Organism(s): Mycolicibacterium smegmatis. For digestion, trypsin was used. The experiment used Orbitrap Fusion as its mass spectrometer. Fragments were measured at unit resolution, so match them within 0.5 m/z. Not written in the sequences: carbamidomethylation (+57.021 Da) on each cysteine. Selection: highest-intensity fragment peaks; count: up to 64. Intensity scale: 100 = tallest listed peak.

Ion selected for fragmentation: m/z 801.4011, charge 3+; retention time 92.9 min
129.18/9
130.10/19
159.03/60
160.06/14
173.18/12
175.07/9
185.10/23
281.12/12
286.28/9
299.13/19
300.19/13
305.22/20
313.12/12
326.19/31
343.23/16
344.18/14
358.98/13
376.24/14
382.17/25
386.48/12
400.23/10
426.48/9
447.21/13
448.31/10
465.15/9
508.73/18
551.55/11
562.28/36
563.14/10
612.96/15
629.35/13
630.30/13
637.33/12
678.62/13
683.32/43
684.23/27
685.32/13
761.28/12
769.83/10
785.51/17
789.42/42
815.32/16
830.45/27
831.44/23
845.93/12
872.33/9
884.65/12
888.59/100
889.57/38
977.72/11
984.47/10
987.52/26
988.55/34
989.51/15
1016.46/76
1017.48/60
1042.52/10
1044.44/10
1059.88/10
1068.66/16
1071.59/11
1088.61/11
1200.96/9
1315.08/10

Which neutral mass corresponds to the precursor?
2401.181 Da, the result of (m/z minus 1.00728) times 3.

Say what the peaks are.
{"y3 +GTK": 305.22, "y4 +A": 376.24, "y5 +A": 447.21, "y6 +D": 562.28, "y8 +NI": 789.42, "y9 +V": 888.59, "y10 +V": 987.52, "y11 +T": 1088.61, "b2 +WR": 343.23, "b5 +PQD": 683.32, "b6 +F": 830.45, "b7 +W": 1016.46, "b7++": 508.73, "y1-NH3": 130.10, "y11-NH3": 1071.59, "b2-NH3": 326.19, "imm W": 159.03, "y6 13C": 563.14, "y9 13C": 889.57, "b7 13C": 1017.48}

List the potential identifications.
WRPQDFWPSNTVVNIDAAGTK (confident)

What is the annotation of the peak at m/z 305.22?
The peak at m/z 305.22 belongs to y3, i.e. the last 3 residues (GTK), charge 1+.

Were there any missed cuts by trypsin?
No.

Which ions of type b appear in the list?
b2, b5, b6 and b7.